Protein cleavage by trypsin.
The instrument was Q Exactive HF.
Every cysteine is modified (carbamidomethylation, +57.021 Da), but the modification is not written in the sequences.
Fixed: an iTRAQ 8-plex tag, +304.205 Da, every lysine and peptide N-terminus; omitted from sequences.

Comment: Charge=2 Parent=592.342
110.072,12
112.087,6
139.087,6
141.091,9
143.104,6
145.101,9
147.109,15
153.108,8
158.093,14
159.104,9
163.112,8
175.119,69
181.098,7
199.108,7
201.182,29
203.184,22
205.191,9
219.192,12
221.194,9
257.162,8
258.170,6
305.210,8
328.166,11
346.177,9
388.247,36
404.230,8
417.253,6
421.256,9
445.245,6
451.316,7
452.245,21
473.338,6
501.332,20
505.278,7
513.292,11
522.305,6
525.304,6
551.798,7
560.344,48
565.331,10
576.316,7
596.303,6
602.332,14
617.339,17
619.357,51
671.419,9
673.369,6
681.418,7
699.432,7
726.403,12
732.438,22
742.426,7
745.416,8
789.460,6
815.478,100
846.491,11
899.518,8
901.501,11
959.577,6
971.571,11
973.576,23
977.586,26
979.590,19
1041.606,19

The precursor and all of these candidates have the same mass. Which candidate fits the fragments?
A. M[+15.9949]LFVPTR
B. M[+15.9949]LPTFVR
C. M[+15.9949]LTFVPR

M[+15.9949]LPTFVR (B). Counting the matched b and y ions gives 5 for A, 7 for B and 5 for C.

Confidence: very high, 99%
Fragment annotation:
175.119	y1
619.357	y5
560.344	parent-CH4SO^2+
732.438	y6
452.245	b1
501.332	b2-CH4SO
158.093	y1-NH3
602.332	y5-NH3
328.166	internal-PTF-H2O
565.331	b2
346.177	internal-PTF
421.256	y3
305.210	tag ion
404.230	y3-NH3
745.416	b4-H2O
257.162	y2-NH3
699.432	b4-CH4SO
505.278	y4-NH3
112.087	immonium R-NH3
445.245	internal-PTFV
522.305	y4